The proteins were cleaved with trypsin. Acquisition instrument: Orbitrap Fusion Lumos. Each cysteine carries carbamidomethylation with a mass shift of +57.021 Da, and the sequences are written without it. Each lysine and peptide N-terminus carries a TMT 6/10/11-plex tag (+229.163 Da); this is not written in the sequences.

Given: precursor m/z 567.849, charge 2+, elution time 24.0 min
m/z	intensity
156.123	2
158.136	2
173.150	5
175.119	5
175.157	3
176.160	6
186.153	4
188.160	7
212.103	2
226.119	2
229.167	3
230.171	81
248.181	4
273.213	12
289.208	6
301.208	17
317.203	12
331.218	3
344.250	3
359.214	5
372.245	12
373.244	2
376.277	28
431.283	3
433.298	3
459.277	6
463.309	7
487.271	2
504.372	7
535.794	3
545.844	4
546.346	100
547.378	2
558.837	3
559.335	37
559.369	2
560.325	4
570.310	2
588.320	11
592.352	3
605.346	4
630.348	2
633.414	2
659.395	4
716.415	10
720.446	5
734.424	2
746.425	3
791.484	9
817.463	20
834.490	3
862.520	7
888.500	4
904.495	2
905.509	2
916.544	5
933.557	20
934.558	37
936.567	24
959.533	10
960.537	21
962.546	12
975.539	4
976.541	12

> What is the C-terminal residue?
Lysine, K.

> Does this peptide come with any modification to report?
The answer is no.

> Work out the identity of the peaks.
376.277  y1+ +K
433.298  y2+ +G
834.490  y7+
301.208  b1+ +A
372.245  b2+ +A
459.277  b3+ +S
560.325  b4+ +T
659.395  y5-NH3+
746.425  y6-NH3+
817.463  y7-NH3+
273.213  a1+
344.250  a2+
431.283  a3+
559.335  p-NH3++
230.171  whole tag

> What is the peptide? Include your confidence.
AASTAAGK
Reliability: confident

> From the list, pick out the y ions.
y1, y2 and y7.